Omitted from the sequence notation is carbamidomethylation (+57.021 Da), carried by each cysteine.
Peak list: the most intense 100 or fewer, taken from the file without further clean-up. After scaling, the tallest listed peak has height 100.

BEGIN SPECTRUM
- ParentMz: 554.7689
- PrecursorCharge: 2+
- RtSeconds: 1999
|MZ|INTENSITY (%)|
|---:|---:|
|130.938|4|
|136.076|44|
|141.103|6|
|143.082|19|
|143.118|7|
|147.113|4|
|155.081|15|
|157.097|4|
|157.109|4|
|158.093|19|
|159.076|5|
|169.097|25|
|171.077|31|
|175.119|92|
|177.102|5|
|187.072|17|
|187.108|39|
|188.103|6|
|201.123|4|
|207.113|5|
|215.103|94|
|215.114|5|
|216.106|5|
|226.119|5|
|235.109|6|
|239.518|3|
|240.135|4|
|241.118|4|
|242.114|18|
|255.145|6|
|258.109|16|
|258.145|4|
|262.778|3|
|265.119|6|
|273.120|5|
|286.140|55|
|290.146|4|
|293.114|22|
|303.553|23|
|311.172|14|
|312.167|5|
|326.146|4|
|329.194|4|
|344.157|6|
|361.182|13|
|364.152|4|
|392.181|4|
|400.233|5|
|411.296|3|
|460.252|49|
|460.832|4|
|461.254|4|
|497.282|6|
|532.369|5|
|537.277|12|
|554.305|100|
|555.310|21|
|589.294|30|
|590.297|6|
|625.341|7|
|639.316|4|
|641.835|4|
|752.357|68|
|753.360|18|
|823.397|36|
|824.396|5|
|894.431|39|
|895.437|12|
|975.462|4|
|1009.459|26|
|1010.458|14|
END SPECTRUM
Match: VDAAYEVADR
Certainty: almost certain
Modifications: none
Molecular formula: C47H73N13O18
Error: +3.2 ppm
Explained intensity: 67%
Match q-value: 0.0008
Source protein: Matrix metallopeptidase 20 (MMP20, F7BFH0)
Residues: 347-356
Termini: one end was not made by the enzyme
Order not fixed by the main ion series: none
Annotated peaks:
* 215.103 = b2+
* 175.119 = y1+
* 752.357 = y6+
* 286.140 = b3+
* 460.252 = y4+
* 136.076 = immonium Y
* 894.431 = y8+
* 187.108 = a2+
* 823.397 = y7+
* 589.294 = y5+
* 1009.459 = y9+
* 293.114 = internal YE
* 158.093 = y1-NH3+
* 143.082 = internal AA
* 753.360 = y6+ isotope
* 187.072 = internal DA
* 258.109 = internal DAA
* 1010.458 = y9+ isotope
* 361.182 = y3+
* 895.437 = y8+ isotope
* 235.109 = internal AY
* 590.297 = y5+ isotope
* 344.157 = y3-NH3+
* 265.119 = internal YE-CO
* 273.120 = y2-NH3+
* 824.396 = y7+ isotope
* 159.076 = internal DA-CO
* 216.106 = b2+ isotope
* 207.113 = internal AY-CO
* 258.145 = a3+
* 392.181 = internal YEV
* 157.109 = y1-H2O+
* 364.152 = internal AYE
* 461.254 = y4+ isotope
* 290.146 = y2+

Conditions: The origin of the sample is Equus caballus. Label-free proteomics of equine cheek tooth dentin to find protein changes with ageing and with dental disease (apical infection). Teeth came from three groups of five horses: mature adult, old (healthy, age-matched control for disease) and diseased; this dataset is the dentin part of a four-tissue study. Conditions of this sample: material: dentin. The protein sample was treated with trypsin for digestion. Data were collected on Q Exactive HF.